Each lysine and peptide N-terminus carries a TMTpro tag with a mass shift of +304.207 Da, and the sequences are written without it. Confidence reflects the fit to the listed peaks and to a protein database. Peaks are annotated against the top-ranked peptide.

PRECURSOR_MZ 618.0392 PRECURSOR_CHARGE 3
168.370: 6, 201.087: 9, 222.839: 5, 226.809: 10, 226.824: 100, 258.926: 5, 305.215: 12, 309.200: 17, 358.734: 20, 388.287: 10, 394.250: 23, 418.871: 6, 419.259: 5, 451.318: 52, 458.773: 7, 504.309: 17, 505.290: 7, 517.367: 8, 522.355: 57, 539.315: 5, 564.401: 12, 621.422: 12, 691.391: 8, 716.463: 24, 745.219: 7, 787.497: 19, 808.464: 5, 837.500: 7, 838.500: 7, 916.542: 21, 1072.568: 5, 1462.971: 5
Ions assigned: int. AE (201.087) | tag ion (305.215) | y5^2 (419.259) | y1 (451.318) | b2 (504.309) | y2 (522.355) | y3 (621.422) | b4 (716.463) | b5 (787.497) | y5 (837.500) | y5 13C (838.500) | b6 (916.542)
ID: QAIVAEVSEVAK (0.99)
PTMs: only the fixed ones; Molecular formula: C70[13C]14H144N16[15N]4O25; Calculated mass: 1851.0963 Da; Mass error: -0.3 ppm; Share of listed intensity explained: 47%; Bonds covered: 8 of 11; Precursor neutral mass: 1851.096 Da

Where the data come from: Protein digestion was performed with trypsin. Instrument for these spectra: Orbitrap Fusion Lumos.